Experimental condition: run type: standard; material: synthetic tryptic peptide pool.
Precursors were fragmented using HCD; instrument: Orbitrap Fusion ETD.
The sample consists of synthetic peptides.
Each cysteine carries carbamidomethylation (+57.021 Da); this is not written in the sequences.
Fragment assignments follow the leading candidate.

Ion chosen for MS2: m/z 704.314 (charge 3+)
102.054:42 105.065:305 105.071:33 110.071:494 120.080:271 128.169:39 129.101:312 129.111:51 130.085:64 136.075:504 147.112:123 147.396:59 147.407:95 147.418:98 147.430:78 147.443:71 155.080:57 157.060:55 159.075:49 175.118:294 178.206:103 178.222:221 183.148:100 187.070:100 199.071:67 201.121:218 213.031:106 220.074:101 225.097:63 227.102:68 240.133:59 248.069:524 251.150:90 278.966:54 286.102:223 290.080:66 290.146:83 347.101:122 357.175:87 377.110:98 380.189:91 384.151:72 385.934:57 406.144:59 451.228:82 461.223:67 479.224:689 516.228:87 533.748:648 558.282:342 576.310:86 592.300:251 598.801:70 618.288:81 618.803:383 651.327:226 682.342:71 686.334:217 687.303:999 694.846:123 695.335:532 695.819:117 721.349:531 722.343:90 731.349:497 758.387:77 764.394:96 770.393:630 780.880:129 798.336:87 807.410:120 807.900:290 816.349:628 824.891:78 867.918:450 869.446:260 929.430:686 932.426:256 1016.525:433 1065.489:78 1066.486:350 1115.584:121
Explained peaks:
- y1+, 175.118
- y5+, 576.310
- y6++, 357.175
- y7+, 770.393
- y8+, 869.446
- y9+, 1016.525
- y10+, 1115.584
- y12++, 651.327
- y13++, 731.349
- y14++, 780.880
- y16++, 867.918
- y17++, 932.426
- b2+, 248.069
- b3+, 377.110
- y6-H2O+, 695.335
- y13-H2O++, 722.343
- a2+, 220.074
- internal CGE, 347.101
- E immonium, 102.054
- H immonium, 110.071
- F immonium, 120.080
- R immonium, 129.111
First choice: SCESSVCGEVFVGHSSLNR [99%]
Modifications: only the fixed ones
Theoretical neutral mass: 2109.9208 Da
Intensity explained: 34%
Bond coverage: 12 of 18
Observed mass: 2109.920 Da
Stretches of unproven order: S1-C2, G8-E9, S15-N18